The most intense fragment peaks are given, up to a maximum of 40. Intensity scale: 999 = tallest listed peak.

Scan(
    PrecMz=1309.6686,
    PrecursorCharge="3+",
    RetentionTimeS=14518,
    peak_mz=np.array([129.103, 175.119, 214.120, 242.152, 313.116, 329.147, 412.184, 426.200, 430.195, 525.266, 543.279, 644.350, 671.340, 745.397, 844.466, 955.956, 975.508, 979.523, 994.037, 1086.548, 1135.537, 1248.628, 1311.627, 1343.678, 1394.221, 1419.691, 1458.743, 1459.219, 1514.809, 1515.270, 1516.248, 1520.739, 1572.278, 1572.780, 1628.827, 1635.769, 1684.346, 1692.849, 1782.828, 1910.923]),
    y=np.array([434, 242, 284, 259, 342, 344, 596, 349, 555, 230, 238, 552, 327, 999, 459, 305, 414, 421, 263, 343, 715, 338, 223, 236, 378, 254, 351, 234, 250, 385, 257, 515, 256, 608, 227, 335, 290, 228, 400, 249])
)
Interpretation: VNDTIQIDLETGKITDFIKFDTGNLC(+57.02)MVTGGANLGR (prob. 0.99)
PTMs: carbamidomethylation on C26 | Formula: C169H276N46O57S2 | Calculated mass: 3925.9554 Da | Matched intensity: 68% | Bond coverage: 18 of 35 | Protein match: Small ribosomal subunit protein eS4, X isoform (RPS4X, P62701) | Position in protein: 156-191 | Precursor neutral mass: 3925.984 Da | Residues whose order the peaks leave open: V1-N2, D8-I18, G23-N24, G30-G35
Interpreted peaks: 175.12: y1 | 214.12: b2 | 242.15: int. IQ | 329.15: b3 | 412.18: b4-H2O | 430.20: b4 | 525.27: b5-H2O | 543.28: b5 | 644.35: y7 | 671.34: b6 | 745.40: y8 | 844.47: y9 | 975.51: y10 | 1135.54: y11 | 1248.63: y12 | 1419.69: y14 | 1520.74: y15 | 1572.28: y29++ | 1572.78: y29++ M+1 | 1628.83: y30++ | 1635.77: y16 | 1684.35: y31-NH3++ | 1692.85: y31++ | 1782.83: y17 | 1910.92: y18

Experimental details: The sample was sourced from Homo sapiens. Experimental condition: material: cell line; strain: IOSE397. The peptides result from digestion with trypsin. Fragmented by HCD.